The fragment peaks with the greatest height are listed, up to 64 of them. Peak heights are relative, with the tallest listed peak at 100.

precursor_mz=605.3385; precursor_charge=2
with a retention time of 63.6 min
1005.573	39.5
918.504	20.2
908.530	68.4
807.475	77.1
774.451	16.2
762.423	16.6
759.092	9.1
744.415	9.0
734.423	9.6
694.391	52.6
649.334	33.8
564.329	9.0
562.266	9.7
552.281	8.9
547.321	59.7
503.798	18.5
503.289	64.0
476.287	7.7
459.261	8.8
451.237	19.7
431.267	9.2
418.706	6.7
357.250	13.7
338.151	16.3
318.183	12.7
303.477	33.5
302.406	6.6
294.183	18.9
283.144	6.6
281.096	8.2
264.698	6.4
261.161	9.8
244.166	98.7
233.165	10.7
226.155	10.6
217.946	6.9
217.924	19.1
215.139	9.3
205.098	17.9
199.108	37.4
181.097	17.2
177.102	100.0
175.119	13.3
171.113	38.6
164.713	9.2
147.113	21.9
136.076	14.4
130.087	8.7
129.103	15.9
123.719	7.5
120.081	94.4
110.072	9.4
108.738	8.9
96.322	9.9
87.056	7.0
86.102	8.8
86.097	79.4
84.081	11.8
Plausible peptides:
- GFPTLFW[+3.9949]LPK (probable)
Modifications: oxidation to kynurenine on W7 | Precursor error: +2.5 ppm | Neutral mass: 1208.662 Da | Order taken from the database: G1-F2
Explained peaks: 177.102 = a2 | 244.166 = y2 | 120.081 = immonium F | 86.097 = immonium L/I | 807.475 = y6 | 908.530 = y7 | 503.289 = y8++ | 547.321 = y4 | 694.391 = y5 | 1005.573 = y8 | 171.113 = PT-CO internal | 199.108 = PT internal | 649.334 = PTLFW[+3.9949] internal | 147.113 = y1 | 451.237 = LFW[+3.9949] internal | 205.098 = b2 | 181.097 = PT-H2O internal | 762.423 = PTLFW[+3.9949]L internal | 338.151 = FW[+3.9949] internal | 129.103 = y1-H2O | 357.250 = y3 | 84.081 = immonium K-NH3 | 233.165 = LF-CO internal | 226.155 = y2-H2O | 261.161 = LF internal | 215.139 = TL internal | 552.281 = TLFW[+3.9949] internal | 459.261 = FPTL internal | 130.087 = y1-NH3

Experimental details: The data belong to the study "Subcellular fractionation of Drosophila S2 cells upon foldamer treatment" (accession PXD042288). Material from Drosophila melanogaster was analysed. Conditions of this sample: material: cultured cells; medium: Schneider's Drosophila medium; time: 48 h. Proteolysis: trypsin. Setup: Q Exactive HF, HCD.